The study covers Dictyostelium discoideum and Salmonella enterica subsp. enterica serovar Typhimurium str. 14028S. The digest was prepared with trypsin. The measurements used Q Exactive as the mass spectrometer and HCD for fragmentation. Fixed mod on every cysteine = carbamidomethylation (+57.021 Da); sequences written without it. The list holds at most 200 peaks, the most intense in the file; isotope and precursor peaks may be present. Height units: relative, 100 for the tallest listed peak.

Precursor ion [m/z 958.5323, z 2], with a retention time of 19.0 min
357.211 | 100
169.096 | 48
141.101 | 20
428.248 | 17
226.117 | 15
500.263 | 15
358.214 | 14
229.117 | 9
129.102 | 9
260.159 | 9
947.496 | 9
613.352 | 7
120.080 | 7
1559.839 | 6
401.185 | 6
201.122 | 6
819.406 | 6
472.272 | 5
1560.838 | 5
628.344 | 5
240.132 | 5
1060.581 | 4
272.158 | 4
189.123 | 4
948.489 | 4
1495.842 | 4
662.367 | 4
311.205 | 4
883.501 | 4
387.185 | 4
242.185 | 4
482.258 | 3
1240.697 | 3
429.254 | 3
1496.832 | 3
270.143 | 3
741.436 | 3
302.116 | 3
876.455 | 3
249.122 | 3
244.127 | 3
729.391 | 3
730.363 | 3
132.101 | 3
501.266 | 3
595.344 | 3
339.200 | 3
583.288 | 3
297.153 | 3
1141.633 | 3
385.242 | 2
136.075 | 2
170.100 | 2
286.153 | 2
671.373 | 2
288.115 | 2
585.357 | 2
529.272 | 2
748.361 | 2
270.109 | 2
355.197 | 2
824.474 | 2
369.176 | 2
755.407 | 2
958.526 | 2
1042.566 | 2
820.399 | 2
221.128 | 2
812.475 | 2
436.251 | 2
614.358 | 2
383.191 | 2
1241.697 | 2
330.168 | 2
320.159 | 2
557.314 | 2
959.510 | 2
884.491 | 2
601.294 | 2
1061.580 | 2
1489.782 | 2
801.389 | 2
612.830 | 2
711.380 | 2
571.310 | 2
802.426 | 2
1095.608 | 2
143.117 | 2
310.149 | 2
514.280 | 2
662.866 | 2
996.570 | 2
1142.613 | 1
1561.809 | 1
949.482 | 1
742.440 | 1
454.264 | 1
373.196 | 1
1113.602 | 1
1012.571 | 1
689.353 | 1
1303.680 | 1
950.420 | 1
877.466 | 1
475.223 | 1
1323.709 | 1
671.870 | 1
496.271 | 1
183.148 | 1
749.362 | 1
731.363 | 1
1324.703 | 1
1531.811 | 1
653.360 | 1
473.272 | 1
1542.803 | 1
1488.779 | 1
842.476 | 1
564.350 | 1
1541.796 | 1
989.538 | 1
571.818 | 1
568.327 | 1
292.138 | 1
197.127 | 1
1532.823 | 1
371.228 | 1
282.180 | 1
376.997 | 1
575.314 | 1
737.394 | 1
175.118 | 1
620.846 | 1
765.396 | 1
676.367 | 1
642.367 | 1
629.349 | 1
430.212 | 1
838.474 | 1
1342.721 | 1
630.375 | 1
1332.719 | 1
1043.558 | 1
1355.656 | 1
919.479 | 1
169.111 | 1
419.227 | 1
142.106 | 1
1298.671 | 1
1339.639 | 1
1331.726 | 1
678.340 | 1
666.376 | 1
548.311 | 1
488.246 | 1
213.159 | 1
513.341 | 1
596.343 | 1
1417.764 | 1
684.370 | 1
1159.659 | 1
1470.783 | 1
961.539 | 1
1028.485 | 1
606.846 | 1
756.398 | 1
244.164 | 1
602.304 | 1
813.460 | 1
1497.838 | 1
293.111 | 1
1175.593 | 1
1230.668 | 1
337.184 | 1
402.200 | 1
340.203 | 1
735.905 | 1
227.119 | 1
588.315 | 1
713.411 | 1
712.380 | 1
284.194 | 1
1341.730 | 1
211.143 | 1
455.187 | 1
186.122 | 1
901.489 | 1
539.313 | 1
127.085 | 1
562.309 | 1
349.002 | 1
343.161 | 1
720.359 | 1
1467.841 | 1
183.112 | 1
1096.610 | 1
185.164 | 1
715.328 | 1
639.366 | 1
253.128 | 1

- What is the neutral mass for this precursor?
  It is 1915.050 Da, since (m/z − 1.00728) × 2 gives that value.

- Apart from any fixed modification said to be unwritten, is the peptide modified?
  Yes, modified as follows: oxidation on M10.

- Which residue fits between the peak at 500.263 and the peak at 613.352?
  The two peaks differ by 113.089; this matches leucine or isoleucine (L/I), residue mass 113.084.

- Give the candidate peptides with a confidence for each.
  VETGIIKPGM(ox)VVTFAPAGL, very high, 98%

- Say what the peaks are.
  y4	357.211
internal-AP	169.096
internal-AP-CO	141.101
y5	428.248
internal-PAG	226.117
b5	500.263
y4 iso1	358.214
b2	229.117
y3	260.159
b6	613.352
Imm-F	120.080
b15	1559.839
internal-PGM(ox)V	401.185
a2	201.122
a5	472.272
b15 iso1	1560.838
internal-APA	240.132
internal-TGI	272.158
y2	189.123
b15-CH4SO	1495.842
b13-H2O++	662.367
b4	387.185
internal-IK	242.185
b5-H2O	482.258
b12	1240.697
y5 iso1	429.254
internal-PGM(ox)	302.116
internal-TF	249.122
y1	132.101
b5 iso1	501.266
b6-H2O	595.344
y4-H2O	339.200
internal-APAG	297.153
b11	1141.633
internal-TGII	385.242
internal-AP iso1	170.100
b13++	671.373
internal-ETG	288.115
a6	585.357
internal-ETG-H2O	270.109
b4-H2O	369.176
precursor++	958.526
internal-TF-CO	221.128
b6 iso1	614.358
b12 iso1	1241.697
b3	330.168
internal-TFA	320.159
internal-PGM(ox)VVT	601.294
b11++	571.310
b13-H2O++ iso1	662.866
b13++ iso1	671.870
a5 iso1	473.272
y6	575.314
b12++	620.846
y7	676.367
internal-KPGM(ox)	430.212
internal-VTFA	419.227
internal-AP-CO iso1	142.106
b6-H2O iso1	596.343
b14-H2O	1470.783
y4-H2O iso1	340.203
b14-H2O++	735.905
internal-PAG iso1	227.119
internal-GII	284.194
b13	1341.730
b11-H2O++	562.309

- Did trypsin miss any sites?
  No.

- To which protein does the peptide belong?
  Elongation factor 1-alpha (eef1a1, P0CT31, Dictyostelium discoideum), residues 255 to 273; number of other genes with the same peptide: 1.